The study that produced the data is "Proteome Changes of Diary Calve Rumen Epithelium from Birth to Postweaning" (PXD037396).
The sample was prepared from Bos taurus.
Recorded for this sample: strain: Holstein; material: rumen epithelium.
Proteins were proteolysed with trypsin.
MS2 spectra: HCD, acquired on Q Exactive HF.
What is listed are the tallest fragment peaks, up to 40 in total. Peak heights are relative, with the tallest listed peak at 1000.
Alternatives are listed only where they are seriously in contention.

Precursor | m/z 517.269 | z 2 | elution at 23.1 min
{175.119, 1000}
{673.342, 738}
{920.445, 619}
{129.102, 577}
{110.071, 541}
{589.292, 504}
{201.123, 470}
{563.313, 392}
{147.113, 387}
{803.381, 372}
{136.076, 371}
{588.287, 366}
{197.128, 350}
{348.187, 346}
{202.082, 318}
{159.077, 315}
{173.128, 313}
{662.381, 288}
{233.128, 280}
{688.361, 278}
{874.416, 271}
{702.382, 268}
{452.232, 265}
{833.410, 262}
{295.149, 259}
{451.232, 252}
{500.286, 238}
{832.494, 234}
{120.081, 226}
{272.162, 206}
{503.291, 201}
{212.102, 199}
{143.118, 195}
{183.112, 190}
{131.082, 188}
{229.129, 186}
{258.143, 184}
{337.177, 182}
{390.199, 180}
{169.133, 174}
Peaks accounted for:
mz,ion
129.10,y1-H2O
147.11,y1
173.13,a2
183.11,b2-H2O
201.12,b2
258.14,y2-H2O
390.20,y3
503.29,y4
702.38,y6
833.41,y7
920.45,y8
Rank 1: ISMAQLNEK
Estimated confidence: 0.99
Molecular formula: C43H76N12O15S
Calculated monoisotopic mass: 1032.5274 Da
Backbone bonds with an ion: 6 of 8
From protein: ATP-dependent RNA helicase A (DHX9, Q28141)
Organism: Bos taurus